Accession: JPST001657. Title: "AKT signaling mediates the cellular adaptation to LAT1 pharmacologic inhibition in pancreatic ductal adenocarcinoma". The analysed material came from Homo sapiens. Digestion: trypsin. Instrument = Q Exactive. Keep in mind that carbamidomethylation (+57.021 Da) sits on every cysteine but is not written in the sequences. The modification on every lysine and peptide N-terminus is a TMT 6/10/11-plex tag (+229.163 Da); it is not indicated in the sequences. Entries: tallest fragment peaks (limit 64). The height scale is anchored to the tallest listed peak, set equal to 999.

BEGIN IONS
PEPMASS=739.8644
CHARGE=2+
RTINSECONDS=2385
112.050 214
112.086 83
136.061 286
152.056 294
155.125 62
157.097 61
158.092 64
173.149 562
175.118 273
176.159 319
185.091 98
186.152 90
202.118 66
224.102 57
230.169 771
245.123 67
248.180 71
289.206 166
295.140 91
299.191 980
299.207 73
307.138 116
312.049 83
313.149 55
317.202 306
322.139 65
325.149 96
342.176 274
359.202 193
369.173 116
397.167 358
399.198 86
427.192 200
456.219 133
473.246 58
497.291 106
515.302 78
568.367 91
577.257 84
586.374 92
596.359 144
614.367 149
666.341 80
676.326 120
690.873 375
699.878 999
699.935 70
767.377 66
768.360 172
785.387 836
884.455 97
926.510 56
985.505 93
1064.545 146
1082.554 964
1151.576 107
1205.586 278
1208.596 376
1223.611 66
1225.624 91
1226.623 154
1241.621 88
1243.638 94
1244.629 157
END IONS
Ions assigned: y1 +R at 175.118 | y3 +PS at 359.202 | y4 +N at 473.246 | y7 +PSQ at 785.387 | y8 +V at 884.455 | y9 +T at 985.505 | y10 +P at 1082.554 | b1 +S[Phospho] at 397.167 | y1-NH3 at 158.092 | y2-NH3 at 245.123 | y3-NH3 at 342.176 | y4-NH3 at 456.219 | y7-H2O at 767.377 | y7-NH3 at 768.360 | y10-H2O at 1064.545 | b3-H3PO4 at 497.291 | b3-H2O at 577.257 | b4-H3PO4 at 596.359 | b4-H2O at 676.326 | a1 at 369.173 | p-H3PO4 2+ at 690.873 | int PSQ-H2O at 295.140 | int PSQ at 313.149 | int PSQN at 427.192 | imm. R-NH3 at 112.086 | intact tag at 230.169
Suggested sequence: S[Phospho]PTVPSQNPSR
Chance of being right: 99%
Not ruled out: none in contention
Mods: phosphorylation on S1 | Chemical formula: C56[13C]4H101N17[15N]O23P | Monoisotopic mass: 1477.7129 Da | Precursor mass error: +0.9 ppm | Share of listed intensity explained: 45% | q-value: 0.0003 | Species: Homo sapiens